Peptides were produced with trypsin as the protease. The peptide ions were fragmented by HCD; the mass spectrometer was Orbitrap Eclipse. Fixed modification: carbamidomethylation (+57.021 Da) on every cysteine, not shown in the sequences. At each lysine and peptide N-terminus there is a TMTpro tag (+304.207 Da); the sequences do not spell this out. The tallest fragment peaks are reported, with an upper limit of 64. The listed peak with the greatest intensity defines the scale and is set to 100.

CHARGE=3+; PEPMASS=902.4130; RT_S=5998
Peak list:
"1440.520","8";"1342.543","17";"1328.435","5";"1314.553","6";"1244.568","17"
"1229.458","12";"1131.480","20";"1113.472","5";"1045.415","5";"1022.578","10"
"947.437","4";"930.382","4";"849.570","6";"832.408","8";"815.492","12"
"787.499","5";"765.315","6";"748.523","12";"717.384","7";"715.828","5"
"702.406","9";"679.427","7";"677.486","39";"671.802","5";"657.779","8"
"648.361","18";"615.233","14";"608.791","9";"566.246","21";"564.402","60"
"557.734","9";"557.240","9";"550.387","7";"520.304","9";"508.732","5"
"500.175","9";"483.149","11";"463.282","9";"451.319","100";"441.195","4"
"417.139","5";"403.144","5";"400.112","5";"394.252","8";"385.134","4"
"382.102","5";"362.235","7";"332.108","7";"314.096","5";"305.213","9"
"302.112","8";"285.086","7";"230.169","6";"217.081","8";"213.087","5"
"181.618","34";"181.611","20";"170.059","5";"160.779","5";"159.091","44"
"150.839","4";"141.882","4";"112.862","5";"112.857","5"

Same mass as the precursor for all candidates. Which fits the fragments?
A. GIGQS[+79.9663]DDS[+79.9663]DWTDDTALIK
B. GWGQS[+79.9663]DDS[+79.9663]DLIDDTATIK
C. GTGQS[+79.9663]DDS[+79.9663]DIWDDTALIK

Answer: C

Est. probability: 0.99
Ion assignments: 159.091 is imm. W, 217.081 is int DT, 302.112 is int WD, 305.213 is cleaved tag, 314.096 is int DDT-H2O, 332.108 is int DDT, 362.235 is b1, 403.144 is int DDTA, 417.139 is int WDD, 451.319 is y1, 463.282 is b2, 520.304 is b3, 564.402 is y2, 648.361 is b4, 677.486 is y3, 717.384 is b5-H3PO4, 748.523 is y4, 832.408 is b6-H3PO4, 849.570 is y5, 930.382 is b6, 947.437 is b7-H3PO4, 1045.415 is b7, 1229.458 is b9-H3PO4, 1342.543 is b10-H3PO4, 1440.520 is b10